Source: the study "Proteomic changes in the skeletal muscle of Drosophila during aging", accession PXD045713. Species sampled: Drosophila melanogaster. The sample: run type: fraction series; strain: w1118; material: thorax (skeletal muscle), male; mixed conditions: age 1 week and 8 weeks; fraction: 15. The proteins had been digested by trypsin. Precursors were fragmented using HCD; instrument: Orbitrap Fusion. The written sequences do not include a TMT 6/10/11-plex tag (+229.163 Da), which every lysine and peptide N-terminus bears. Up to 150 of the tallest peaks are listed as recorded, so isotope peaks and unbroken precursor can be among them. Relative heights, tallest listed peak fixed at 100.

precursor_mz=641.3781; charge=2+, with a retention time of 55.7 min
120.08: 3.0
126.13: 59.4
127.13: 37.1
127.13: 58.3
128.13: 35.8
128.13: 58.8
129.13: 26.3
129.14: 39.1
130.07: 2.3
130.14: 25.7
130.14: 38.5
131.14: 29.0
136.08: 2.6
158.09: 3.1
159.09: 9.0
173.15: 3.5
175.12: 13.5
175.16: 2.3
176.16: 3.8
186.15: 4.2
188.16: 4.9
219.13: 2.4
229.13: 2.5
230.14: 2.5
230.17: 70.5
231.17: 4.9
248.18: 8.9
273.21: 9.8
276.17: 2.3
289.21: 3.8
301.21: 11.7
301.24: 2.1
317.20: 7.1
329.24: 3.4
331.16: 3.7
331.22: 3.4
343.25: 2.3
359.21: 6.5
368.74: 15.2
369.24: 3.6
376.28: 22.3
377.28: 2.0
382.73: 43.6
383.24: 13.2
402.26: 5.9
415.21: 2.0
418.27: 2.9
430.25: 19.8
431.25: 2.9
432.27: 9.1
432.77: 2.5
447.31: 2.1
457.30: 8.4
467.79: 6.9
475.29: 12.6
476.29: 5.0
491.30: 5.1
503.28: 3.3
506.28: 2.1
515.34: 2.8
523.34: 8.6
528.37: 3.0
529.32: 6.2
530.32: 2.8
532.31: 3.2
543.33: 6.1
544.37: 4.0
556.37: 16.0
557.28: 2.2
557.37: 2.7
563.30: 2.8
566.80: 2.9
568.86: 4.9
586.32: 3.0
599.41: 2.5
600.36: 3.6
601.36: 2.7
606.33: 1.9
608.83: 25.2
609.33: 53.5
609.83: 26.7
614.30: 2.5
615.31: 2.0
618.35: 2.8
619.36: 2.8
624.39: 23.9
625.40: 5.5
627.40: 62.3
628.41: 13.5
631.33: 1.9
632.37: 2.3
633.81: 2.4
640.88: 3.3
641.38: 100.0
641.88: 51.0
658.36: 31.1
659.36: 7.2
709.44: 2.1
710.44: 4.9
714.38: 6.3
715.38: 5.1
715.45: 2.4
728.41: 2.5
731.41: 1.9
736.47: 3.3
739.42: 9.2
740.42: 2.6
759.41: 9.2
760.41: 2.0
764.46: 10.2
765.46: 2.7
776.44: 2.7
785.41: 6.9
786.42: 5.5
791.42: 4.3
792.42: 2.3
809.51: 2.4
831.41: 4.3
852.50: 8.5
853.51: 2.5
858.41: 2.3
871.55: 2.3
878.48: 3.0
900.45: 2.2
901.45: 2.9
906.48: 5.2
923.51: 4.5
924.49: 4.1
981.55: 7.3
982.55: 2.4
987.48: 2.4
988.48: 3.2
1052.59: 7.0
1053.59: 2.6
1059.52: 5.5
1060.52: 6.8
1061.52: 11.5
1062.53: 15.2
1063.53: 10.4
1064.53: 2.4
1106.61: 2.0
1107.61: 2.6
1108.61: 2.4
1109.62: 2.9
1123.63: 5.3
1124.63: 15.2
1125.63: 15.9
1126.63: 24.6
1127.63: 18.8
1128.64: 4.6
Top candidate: AELDTFK
Estimated probability: 0.99
Modifications: only the fixed ones
Molecular formula: C53[13C]8H98N10[15N]2O17
Error: +2.7 ppm
Share of listed intensity explained: 53%
Backbone bonds with an ion: 6 of 6
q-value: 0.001
Neutral mass: 1280.742 Da
What each peak is: 120.08: imm(F); 126.13: reporter; 127.13: reporter; 127.13: reporter; 128.13: reporter; 128.13: reporter; 129.13: reporter; 129.14: reporter; 130.14: reporter; 130.14: reporter; 131.14: reporter; 230.17: tag ion; 231.17: tag ion isotope; 273.21: a1; 301.21: b1; 376.28: y1; 377.28: y1 isotope; 402.26: a2; 430.25: b2; 431.25: b2 isotope; 515.34: a3; 523.34: y2; 543.33: b3; 624.39: y3; 625.40: y3 isotope; 632.37: prec-H2O 2+; 641.38: prec 2+; 641.88: prec 2+ isotope; 658.36: b4; 659.36: b4 isotope; 731.41: a5; 739.42: y4; 740.42: y4 isotope; 759.41: b5; 760.41: b5 isotope; 852.50: y5; 853.51: y5 isotope; 878.48: a6; 906.48: b6; 981.55: y6; 982.55: y6 isotope